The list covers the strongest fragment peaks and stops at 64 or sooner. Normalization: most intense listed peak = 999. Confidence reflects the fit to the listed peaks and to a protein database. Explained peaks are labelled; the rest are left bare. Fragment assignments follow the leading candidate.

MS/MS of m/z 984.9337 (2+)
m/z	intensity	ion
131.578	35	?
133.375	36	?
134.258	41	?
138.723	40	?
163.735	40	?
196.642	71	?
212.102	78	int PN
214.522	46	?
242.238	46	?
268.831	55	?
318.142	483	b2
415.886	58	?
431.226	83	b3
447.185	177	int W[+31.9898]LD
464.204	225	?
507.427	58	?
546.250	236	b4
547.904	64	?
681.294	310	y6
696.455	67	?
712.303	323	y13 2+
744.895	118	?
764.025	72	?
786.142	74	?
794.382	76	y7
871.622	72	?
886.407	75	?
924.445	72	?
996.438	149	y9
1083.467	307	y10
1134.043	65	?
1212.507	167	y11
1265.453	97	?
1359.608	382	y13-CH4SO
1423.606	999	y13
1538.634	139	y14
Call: VW[+31.9898]LDPNESSDISM[+15.9949]ANSR 90%
Mods: dioxidation on W2 and oxidation on M13
Elemental formula: C80H125N23O33S
Intensity explained: 72%
Bonds covered: 8 of 16
Measured neutral mass: 1967.853 Da

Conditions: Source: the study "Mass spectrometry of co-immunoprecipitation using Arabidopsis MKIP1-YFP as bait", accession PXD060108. The sample originates from Arabidopsis thaliana. Experimental condition: strain: Col-0; extract: anti-YFP co-immunoprecipitate. Proteolysis: trypsin. Instrument = Q Exactive. Fragment m/z values are singly charged equivalents where a charge could be assigned, and as recorded otherwise.